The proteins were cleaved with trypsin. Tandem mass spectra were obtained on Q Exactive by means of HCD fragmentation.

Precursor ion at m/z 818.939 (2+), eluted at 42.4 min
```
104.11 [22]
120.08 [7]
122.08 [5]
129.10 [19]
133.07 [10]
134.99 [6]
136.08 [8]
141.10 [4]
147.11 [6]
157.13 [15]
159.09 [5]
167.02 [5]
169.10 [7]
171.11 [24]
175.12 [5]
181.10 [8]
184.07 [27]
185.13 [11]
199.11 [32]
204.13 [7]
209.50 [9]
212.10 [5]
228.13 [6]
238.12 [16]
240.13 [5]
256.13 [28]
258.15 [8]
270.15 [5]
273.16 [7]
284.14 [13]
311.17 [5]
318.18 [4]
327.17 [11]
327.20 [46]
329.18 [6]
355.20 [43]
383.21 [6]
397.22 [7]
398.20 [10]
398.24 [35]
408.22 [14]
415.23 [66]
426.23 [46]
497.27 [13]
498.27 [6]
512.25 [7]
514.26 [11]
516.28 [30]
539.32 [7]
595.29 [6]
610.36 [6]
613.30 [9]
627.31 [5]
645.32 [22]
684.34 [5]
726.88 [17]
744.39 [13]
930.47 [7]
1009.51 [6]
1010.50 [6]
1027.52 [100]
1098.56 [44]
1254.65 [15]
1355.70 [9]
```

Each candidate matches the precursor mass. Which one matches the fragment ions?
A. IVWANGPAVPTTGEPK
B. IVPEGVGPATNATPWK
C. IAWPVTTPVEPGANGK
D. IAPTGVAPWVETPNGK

The answer is D. Matches among the b and y ions: 1 for A, 1 for B, 5 for C and 17 for D.

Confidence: very strong, 99%
Ions assigned:
129.10: y1-H2O
141.10: int AP-CO
147.11: y1
157.13: a2
159.09: imm(W)
169.10: int AP
171.11: int VA
181.10: int PT-H2O
185.13: b2
199.11: int PT
204.13: y2
212.10: int PN
228.13: int GVA
238.12: int PTG-H2O
240.13: int TGV-H2O
256.13: int PTG
258.15: int TGV
270.15: int APT
284.14: int PW
318.18: y3
327.17: int APTG
329.18: int TGVA
355.20: int PTGV
383.21: int PWV
397.22: y4-H2O
398.20: y4-NH3
415.23: y4
426.23: int PTGVA
498.27: y5-H2O
512.25: int PWVE
514.26: y9++
516.28: y5
539.32: b6
610.36: b7
613.30: int PWVET
627.31: y6-H2O
645.32: y6
726.88: y14++
744.39: y7
930.47: y8
1009.51: y9-H2O
1010.50: y9-NH3
1027.52: y9
1098.56: y10
1254.65: y12
1355.70: y13